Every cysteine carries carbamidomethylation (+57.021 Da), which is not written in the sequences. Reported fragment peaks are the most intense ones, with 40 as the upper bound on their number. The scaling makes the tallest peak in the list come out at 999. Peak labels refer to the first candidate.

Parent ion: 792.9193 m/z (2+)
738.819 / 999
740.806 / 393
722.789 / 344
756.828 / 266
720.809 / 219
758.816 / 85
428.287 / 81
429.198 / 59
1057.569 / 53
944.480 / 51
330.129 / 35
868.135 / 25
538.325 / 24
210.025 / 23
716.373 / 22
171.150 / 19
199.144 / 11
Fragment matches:
* 428.287 = y4
* 716.373 = y6
* 944.480 = y8
* 1057.569 = y9
* 199.144 = b2
* 429.198 = b4
* 171.150 = a2
Likeliest peptide: VVDDVIDLCQPLAK (good)
Modified residues: only the fixed ones
Error: +0.7 ppm
Explained intensity: 11%
Bonds covered: 6 of 13
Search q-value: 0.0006
Order taken from the database: D7-L8, C9-Q10, P11-K14

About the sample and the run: Sample source (organism): Chlamydomonas reinhardtii. Lipid droplets isolated by sucrose gradient flotation from French-press lysed N-starved cells, detergent and salt washed, trypsin digested, nanoLC-MS/MS on Q Exactive HF, label-free. Conditions of this sample: material: isolated lipid droplets; treatment: nitrogen starvation; genotype: abhd1-2 knockout. The sample was digested using trypsin. What were the spectra measured on? Q Exactive HF.